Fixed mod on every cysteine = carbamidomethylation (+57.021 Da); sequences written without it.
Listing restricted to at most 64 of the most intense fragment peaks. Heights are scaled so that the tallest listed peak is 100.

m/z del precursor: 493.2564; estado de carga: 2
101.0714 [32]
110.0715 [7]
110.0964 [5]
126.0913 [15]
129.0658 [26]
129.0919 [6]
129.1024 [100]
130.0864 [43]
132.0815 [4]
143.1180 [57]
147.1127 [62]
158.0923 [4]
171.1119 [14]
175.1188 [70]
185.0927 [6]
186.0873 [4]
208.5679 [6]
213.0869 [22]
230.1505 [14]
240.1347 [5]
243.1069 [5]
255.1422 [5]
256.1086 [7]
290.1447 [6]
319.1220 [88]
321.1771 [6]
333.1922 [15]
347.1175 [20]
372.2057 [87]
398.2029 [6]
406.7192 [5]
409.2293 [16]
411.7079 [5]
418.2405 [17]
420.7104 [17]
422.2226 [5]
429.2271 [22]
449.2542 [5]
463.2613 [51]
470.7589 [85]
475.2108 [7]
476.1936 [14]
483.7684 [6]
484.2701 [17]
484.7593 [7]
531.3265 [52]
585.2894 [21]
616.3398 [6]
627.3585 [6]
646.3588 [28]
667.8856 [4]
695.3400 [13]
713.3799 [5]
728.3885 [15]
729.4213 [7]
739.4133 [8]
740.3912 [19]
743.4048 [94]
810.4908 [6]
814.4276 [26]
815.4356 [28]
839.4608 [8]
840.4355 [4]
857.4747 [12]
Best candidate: GANPDLKDR
Match confidence: near certain, 99%
Theoretical neutral mass: 984.4989 Da | Error: -0.6 ppm | Explained intensity: 31% | Backbone bonds with an ion: 6 of 8 | Taxon: Homo sapiens | Observed mass: 984.498 Da | Order not shown by the fragments: G1-A2, P4-D5
Assignments: 101.0714 (a2) | 129.0658 (b2) | 158.0923 (y1-NH3) | 175.1188 (y1) | 243.1069 (b3) | 290.1447 (y2) | 372.2057 (y6²⁺) | 418.2405 (y3) | 420.7104 (y7-NH3²⁺) | 429.2271 (y7²⁺) | 531.3265 (y4) | 743.4048 (y6)

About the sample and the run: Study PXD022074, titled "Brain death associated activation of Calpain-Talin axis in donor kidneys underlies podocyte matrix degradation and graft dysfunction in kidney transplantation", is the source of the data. Species sampled: Homo sapiens. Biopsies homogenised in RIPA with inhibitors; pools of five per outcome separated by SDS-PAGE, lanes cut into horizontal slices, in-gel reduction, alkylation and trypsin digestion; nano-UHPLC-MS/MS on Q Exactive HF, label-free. Sample details: run type: fraction series; material: kidney cortex biopsy, pooled; fraction: gel slice 22. Protease used: trypsin. The peptides were measured on Q Exactive HF.